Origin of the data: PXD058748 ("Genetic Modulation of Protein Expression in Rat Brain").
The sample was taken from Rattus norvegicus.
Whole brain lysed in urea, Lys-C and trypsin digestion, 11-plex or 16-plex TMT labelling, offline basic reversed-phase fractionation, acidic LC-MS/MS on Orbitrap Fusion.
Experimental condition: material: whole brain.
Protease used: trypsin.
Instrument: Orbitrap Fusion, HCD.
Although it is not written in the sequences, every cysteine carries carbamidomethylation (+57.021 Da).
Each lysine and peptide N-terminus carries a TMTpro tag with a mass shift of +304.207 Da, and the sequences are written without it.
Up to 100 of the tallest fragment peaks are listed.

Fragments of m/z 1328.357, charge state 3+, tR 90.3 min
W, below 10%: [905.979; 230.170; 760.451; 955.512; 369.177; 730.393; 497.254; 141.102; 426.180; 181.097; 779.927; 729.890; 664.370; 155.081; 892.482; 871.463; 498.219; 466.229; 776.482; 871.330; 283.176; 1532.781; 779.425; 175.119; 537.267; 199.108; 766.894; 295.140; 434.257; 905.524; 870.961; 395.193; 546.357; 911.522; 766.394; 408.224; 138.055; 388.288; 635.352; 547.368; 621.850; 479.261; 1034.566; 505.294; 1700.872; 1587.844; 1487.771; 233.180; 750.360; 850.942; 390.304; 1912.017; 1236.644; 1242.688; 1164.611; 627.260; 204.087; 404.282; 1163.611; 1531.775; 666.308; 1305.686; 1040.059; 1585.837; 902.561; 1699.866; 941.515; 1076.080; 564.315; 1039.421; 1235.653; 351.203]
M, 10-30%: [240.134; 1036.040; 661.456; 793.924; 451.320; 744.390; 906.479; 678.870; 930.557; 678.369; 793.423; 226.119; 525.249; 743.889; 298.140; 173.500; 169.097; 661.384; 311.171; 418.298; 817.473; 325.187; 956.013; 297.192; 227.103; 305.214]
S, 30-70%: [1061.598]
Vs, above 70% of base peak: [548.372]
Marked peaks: 451.320 (y1 +K), 548.372 (y2 +P), 661.456 (y3 +L), 776.482 (y4 +D), 905.524 (y5 +E), 1034.566 (y6 +E), 1163.611 (y7 +E), 1531.775 (y11), 766.394 (y11++), 1699.866 (y13 +PA), 418.298 (b1 +I), 546.357 (b2 +Q), 661.384 (b3 +D), 760.451 (b4 +V), 817.473 (b5 +G), 930.557 (b6 +L), 1061.598 (b7 +M), 1305.686 (b9 +PM(+15.99)), 1585.837 (b13-CH4SO), 390.304 (a1), 902.561 (a6), 226.119 (internal PGA), 240.134 (internal PAA), 298.140 (internal APE), 311.171 (internal PAAA), 325.187 (internal VPGA), 369.177 (internal APEA), 395.193 (internal PAPE), 408.224 (internal PAAAP), 466.229 (internal PAPEA), 479.261 (internal PAAAPA), 498.219 (internal PEAAE), 537.267 (internal PAPEAA), 627.260 (internal PEAAEE), 305.214 (whole tag), 766.894 (y11++ M+1), 1164.611 (y7 M+1), 1700.872 (y13 M+1)
Best match: IQDVGLMPM(+15.99)GGMVPGAVPAAAPAPEAAEEEDLPK [0.55]; IQDVGLMPMGGM(+15.99)VPGAVPAAAPAPEAAEEEDLPK [0.45]
Protein: Large ribosomal subunit protein bL12m (Mrpl12, D3ZXF9); Organism: Rattus norvegicus